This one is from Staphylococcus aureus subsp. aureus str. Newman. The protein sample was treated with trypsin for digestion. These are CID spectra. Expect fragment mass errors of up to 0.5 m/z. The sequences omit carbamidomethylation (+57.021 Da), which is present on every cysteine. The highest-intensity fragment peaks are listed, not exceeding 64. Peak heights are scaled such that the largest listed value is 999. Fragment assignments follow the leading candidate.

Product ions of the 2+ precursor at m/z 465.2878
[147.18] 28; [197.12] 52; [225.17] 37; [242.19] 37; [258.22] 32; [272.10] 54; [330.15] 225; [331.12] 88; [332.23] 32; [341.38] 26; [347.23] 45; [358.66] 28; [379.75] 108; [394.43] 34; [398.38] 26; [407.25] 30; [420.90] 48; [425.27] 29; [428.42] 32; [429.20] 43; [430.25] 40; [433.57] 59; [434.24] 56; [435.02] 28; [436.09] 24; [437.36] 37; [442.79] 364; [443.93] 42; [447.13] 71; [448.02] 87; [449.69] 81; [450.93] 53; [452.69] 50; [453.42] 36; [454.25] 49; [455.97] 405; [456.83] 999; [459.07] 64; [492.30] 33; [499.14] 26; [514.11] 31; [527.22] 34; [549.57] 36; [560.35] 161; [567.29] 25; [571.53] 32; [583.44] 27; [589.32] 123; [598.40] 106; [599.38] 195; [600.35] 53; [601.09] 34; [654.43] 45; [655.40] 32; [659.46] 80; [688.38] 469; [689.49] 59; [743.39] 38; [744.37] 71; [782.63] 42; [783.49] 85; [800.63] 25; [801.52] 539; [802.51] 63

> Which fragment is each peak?
y1 (147.18) | y3 (347.23) | y5 (589.32) | y6 (688.38) | y7 (801.52) | b2 (242.19) | b3 (341.38) | b5 (583.44) | b6 (654.43) | b7 (783.49) | y2-H2O (258.22) | y3-NH3 (330.15) | b2-NH3 (225.17) | prec-H2O++ (455.97) | y6 M+1 (689.49) | y7 M+1 (802.51)

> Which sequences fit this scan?
1. KLVEIAEK (confidence 99%)

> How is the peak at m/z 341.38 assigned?
m/z 341.38 corresponds to b3, i.e. the first 3 residues (KLV), charge 1+.

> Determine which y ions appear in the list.
y1, y3, y5, y6 and y7.